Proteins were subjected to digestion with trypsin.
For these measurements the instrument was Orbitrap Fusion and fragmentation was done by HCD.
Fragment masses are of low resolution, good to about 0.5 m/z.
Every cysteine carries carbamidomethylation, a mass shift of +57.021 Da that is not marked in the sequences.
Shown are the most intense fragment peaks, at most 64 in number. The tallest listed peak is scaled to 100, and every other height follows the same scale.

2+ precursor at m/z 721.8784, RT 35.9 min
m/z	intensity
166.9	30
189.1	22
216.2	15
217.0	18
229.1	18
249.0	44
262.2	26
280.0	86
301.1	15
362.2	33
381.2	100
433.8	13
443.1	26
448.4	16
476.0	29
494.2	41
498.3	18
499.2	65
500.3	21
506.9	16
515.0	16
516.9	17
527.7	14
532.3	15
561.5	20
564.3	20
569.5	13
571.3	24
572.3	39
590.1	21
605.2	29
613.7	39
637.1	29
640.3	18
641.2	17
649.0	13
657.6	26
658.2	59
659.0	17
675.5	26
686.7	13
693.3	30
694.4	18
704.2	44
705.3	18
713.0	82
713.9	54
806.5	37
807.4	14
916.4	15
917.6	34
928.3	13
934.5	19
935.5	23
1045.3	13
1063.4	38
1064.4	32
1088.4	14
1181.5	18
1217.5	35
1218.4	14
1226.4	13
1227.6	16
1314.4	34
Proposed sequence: KPEIENGNLSVDK (0.98)
Modified residues: none | Intensity explained: 22% | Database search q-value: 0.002 | Measured neutral mass: 1441.742 Da
Annotated peaks: y(2) = 262.2, y(4) = 448.4, b(9)^2 = 498.3, y(12)^2 or y(6)-NH3 = 658.2, y(6) = 675.5, b(6)-H2O = 693.3, b(6)-H2O iso1 = 694.4, precursor-H2O^2 = 713.0, y(10) = 1088.4, b(11) = 1181.5, y(11) = 1217.5, y(11) iso1 = 1218.4, y(12) = 1314.4